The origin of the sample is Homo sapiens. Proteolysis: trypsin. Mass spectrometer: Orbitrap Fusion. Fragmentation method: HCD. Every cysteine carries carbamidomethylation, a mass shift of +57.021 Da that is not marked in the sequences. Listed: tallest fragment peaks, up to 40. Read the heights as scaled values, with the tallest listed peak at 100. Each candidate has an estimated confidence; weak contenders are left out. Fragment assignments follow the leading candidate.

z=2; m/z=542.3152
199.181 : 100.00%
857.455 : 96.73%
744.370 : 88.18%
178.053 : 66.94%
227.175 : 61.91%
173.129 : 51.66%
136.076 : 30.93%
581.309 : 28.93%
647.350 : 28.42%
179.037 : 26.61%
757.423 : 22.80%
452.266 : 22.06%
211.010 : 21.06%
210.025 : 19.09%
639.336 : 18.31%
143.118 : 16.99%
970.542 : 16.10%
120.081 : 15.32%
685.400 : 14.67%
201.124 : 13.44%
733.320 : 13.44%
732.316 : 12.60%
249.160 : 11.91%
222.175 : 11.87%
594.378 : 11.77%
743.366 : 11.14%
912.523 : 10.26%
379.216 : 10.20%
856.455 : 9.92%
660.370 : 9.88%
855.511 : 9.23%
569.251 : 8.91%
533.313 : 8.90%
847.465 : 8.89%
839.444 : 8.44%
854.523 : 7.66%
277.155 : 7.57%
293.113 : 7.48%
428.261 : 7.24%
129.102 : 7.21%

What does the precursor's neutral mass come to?
From (m/z − 1.00728) × 2 we get 1082.616 Da.

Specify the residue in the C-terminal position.
That is lysine (K).

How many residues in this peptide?
The peptide has 9 residues.

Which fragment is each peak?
{"y2 +AK[+4.0251]": 222.175, "y4 +TE": 452.266, "y5 +E": 581.309, "y6 +Y": 744.370, "y7 +I": 857.455, "y8 +L": 970.542, "b2 +LL": 227.175, "y7-H2O": 839.444, "a2": 199.181, "p-H2O++": 533.313, "internal-IY-CO": 249.160, "internal-IY": 277.155, "internal-YE": 293.113, "imm Y": 136.076}

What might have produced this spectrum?
LLIYETEAK[+4.0251] (prob. 99%)

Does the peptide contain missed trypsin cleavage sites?
Count: 0.

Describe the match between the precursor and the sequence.
Computed m/z 542.3153, giving -0.3 ppm error.

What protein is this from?
RNA-binding protein 25 (RBM25, P49756), residues 829 to 837.

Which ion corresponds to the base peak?
The signal at m/z 199.181 corresponds to a2, namely the first 2 residues (LL), charge 1+, minus CO.